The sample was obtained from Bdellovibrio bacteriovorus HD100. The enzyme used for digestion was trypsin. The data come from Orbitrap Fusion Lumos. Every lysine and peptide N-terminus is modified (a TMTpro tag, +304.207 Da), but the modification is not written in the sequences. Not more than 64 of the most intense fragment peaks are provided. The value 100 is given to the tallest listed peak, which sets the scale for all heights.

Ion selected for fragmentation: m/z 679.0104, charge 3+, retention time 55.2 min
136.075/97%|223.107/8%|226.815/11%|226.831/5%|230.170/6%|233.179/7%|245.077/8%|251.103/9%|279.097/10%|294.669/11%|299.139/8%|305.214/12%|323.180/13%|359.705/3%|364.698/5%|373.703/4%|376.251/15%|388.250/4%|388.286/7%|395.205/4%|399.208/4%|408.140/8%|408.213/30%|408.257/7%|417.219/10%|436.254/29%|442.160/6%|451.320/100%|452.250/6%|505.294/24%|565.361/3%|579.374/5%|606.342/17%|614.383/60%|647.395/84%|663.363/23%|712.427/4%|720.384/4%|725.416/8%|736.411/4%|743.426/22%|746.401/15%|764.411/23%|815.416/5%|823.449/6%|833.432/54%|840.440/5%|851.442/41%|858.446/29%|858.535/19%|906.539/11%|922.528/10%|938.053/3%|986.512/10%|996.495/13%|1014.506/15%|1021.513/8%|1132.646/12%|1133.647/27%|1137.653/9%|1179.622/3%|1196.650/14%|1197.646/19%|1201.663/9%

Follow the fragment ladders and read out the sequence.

For the precursor at m/z 679.0104 in charge state 3+, the neutral mass is 2034.009 Da.

In the y series, reading runs from the C-terminus and begins at water plus a proton (19.018):
y1 451.320: +432.302 = K(+304.21)
y2 614.383: +163.063 = Y
y3 743.426: +129.043 = E
y4 858.446: +115.020 = D
y5 1021.513: +163.067 = Y
From the last y ion to the whole peptide (MH+): 1013.50 = a gap that this step does not resolve

Starting from a proton (1.007), the b series reads from the N-terminus:
b1 376.251: +375.244 = A with the terminal +304.21
b2 505.294: +129.043 = E
b3 606.342: +101.048 = T
b4 663.363: +57.021 = G
b5 764.411: +101.048 = T
b6 851.442: +87.031 = S
b7 1014.506: +163.064 = Y

The sequence assigned to this spectrum is AETGTSYYDEYK, and its computed mass is 2034.008 Da.

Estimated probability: 99%
Ion assignments: {"136.075": "Y immonium", "223.107": "int(SY-CO)", "245.077": "int(DE)", "251.103": "int(SY)", "279.097": "int(YD)", "305.214": "cleaved tag", "376.251": "b1", "408.140": "int(YDE)", "442.160": "int(YYD)", "451.320": "y1", "505.294": "b2", "606.342": "b3", "614.383": "y2", "663.363": "b4", "725.416": "y3-H2O", "736.411": "a5", "743.426": "y3", "746.401": "b5-H2O", "764.411": "b5", "823.449": "a6", "833.432": "b6-H2O", "840.440": "y4-H2O", "851.442": "b6", "858.446": "y4", "986.512": "a7", "996.495": "b7-H2O", "1014.506": "b7", "1021.513": "y5"}